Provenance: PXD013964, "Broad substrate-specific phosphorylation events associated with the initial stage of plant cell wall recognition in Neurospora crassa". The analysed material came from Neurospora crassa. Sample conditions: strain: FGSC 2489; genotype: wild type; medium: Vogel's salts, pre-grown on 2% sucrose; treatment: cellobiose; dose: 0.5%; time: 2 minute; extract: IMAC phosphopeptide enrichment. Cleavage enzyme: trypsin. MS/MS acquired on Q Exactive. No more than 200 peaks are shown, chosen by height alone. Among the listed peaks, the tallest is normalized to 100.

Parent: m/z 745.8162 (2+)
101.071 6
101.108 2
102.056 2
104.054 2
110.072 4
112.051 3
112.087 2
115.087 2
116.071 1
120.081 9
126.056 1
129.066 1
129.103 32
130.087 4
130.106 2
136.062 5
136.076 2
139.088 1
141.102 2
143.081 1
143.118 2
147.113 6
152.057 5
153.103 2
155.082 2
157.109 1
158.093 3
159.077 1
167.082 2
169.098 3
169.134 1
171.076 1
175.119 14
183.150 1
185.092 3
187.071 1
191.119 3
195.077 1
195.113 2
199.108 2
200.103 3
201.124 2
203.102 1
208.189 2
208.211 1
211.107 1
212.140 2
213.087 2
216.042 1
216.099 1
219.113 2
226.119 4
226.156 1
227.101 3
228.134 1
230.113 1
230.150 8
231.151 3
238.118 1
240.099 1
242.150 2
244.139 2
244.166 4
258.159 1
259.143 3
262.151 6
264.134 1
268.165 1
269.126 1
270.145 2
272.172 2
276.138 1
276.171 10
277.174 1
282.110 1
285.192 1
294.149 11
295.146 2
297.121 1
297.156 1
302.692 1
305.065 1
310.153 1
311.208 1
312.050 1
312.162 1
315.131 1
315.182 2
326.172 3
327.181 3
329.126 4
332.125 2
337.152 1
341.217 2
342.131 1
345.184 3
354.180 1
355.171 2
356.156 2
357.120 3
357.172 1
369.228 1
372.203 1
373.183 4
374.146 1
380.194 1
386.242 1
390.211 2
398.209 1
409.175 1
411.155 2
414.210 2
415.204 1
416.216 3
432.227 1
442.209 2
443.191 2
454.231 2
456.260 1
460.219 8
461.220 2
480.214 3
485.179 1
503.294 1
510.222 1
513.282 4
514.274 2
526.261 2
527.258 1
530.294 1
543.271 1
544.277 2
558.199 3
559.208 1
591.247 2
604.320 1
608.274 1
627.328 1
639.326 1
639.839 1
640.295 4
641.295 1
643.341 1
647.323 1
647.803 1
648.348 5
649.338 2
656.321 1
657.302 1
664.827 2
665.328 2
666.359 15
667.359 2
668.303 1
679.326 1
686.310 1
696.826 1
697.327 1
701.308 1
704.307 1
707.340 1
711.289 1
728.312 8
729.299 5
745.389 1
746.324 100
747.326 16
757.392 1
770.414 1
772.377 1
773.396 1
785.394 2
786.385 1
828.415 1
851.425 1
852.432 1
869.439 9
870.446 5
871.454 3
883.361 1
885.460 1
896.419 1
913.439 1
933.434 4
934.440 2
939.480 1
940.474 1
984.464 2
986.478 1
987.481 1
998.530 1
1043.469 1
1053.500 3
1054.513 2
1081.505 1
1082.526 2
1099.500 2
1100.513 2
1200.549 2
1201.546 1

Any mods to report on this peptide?
Yes, this peptide carries phosphorylation on S3 and oxidation on M11.

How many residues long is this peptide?
12 amino acid residues.

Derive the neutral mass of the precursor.
The calculation (m/z − 1.00728) × 2 returns 1489.618 Da.

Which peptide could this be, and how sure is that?
- KFS[+79.9663]DPEVQADM[+15.9949]K (0.99)

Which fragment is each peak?
y1 = 147.113, y2 = 294.149, y3 = 409.175, y4 = 480.214, y5 = 608.274, y6 = 707.340, y8 = 933.434, b2 = 276.171, b4 = 558.199, b7 = 883.361, y1-H2O = 129.103, y1-NH3 = 130.087, y2-CH4SO = 230.150, y2-H2O = 276.138, y4-CH4SO = 416.216, y5-CH4SO = 544.277, y5-NH3 = 591.247, y6-CH4SO = 643.341, y8-CH4SO = 869.439, y9-CH4SO = 984.464, b2-H2O = 258.159, b2-NH3 = 259.143, b4-H3PO4 = 460.219, b6-H3PO4 = 686.310, b8-H3PO4 = 913.439, b10-H3PO4 = 1099.500, a1 = 101.108, prec-H3PO4 2+ = 696.826, internal QAD = 315.131, internal PEV = 326.172, internal DPE = 342.131, internal PEVQ = 454.231, internal PEVQAD = 640.295, imm. Q = 101.071, imm. E = 102.056, imm. M = 104.054, imm. F = 120.081, y1-H2O iso1 = 130.106, b2 iso1 = 277.174, b4-H3PO4 iso1 = 461.220, internal PEVQAD iso1 = 641.295, prec-H3PO4 2+ iso1 = 697.327, y8-CH4SO iso1 = 870.446, y8-CH4SO iso2 = 871.454, y8 iso1 = 934.440, b10-H3PO4 iso1 = 1100.513

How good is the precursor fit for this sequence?
Calculation gives m/z 745.8153, hence an error of +1.2 ppm.

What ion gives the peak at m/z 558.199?
The identity of the m/z 558.199 peak is b4: the first 4 residues (KFSD), charge 1+.

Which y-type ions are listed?
y1, y2, y3, y4, y5, y6 and y8.